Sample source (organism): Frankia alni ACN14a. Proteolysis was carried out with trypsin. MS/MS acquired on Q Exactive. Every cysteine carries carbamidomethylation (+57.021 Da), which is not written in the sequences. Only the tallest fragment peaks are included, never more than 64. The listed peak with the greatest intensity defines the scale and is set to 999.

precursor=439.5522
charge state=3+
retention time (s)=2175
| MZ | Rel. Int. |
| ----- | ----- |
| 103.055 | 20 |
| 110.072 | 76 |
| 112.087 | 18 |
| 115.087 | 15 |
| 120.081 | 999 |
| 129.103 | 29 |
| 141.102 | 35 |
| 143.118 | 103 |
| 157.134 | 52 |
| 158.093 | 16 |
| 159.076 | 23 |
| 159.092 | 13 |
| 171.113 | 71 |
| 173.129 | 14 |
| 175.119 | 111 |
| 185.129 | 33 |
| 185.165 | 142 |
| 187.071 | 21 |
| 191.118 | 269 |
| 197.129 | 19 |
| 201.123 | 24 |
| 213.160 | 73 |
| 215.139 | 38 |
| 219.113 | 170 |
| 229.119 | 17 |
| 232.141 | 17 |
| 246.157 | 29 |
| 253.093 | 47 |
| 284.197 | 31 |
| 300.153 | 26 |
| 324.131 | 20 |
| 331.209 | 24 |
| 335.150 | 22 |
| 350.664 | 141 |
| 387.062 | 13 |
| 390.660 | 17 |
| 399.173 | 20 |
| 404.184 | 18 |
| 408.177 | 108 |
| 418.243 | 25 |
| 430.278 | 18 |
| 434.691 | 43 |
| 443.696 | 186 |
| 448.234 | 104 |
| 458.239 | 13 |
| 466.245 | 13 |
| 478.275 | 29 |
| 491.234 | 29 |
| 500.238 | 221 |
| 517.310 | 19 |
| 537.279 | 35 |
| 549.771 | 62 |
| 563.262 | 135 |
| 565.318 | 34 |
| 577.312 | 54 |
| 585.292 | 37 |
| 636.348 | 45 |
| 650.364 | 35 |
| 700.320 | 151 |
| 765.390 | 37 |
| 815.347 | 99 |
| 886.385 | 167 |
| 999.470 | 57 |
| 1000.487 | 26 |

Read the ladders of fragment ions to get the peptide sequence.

In neutral form, the 3+ precursor at m/z 439.5522 has a mass of 1315.635 Da.

Reading the y ions from the C-terminus, with water plus a proton (19.018) as the start:
y1 175.119: +156.101 = R
y2 335.150: +160.031 = C(+57.02)
y3 448.234: +113.084 = L/I
y4 563.262: +115.028 = D
y5 700.320: +137.058 = H
y6 815.347: +115.027 = D
y7 886.385: +71.038 = A
y8 999.470: +113.085 = L/I
Remaining mass between the last y ion and MH+: 317.17 = a gap that this step does not resolve

Combined: <gap 317.17>LADHDLCR. These steps give only the mass of each gap. Read L as L or I.

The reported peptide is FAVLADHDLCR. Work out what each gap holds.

- FAV: calculated 317.174, observed 317.17
The whole peptide comes to 1315.634 Da, against 1315.635 measured.

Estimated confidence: near certain
Identified fragments:
175.119,y1
335.150,y2
448.234,y3
563.262,y4
700.320,y5
350.664,y5++
815.347,y6
408.177,y6++
886.385,y7
443.696,y7++
999.470,y8
500.238,y8++
549.771,y9++
585.292,y10++
219.113,b2
158.093,y1-NH3
399.173,y6-H2O++
434.691,y7-H2O++
491.234,y8-H2O++
191.118,a2
143.118,internal-AV-CO
157.134,internal-LA-CO
159.076,internal-AD-CO
171.113,internal-AV
185.129,internal-LA
185.165,internal-VL-CO
187.071,internal-AD
201.123,internal-DL-CO
213.160,internal-VL
229.119,internal-DL
253.093,internal-DH
284.197,internal-AVL
324.131,internal-ADH
110.072,imm(H)
112.087,imm(R-NH3)
120.081,imm(F)